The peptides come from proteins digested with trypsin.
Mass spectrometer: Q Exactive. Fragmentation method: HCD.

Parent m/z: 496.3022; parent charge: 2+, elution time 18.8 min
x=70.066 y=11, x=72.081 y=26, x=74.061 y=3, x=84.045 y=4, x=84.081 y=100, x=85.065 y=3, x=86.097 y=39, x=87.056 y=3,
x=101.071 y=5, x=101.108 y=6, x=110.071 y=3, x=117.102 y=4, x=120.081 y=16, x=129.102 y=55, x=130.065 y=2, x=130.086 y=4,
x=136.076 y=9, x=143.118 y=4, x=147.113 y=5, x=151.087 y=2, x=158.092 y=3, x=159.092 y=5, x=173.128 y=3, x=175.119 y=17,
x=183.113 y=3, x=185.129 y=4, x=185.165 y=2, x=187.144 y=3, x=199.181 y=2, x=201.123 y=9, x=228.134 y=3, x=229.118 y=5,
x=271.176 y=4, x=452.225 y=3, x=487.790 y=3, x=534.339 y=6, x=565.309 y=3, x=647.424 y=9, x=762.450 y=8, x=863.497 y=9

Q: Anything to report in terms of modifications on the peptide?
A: None.

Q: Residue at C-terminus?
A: Arginine, symbol R.

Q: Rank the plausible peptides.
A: KTDLFVLR (0.99)

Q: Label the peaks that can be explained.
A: imm(V) at 72.081, imm(T) at 74.061, imm(K-NH3) at 84.081, imm(L/I) at 86.097, a1 at 101.108, imm(F) at 120.081, y1-NH3 at 158.092, y1 at 175.119, y2-NH3 at 271.176, precursor-NH3++ at 487.790, y4 at 534.339, y5 at 647.424, y6 at 762.450, y7 at 863.497

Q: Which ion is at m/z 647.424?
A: Assignment for m/z 647.424: y5, i.e. the last 5 residues (LFVLR), charge 1+.

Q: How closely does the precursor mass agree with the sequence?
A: Expected m/z 496.3004; deviation +3.7 ppm.

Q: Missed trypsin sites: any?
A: Missed sites: 1, after K1.

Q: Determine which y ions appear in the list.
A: y1, y4, y5, y6 and y7.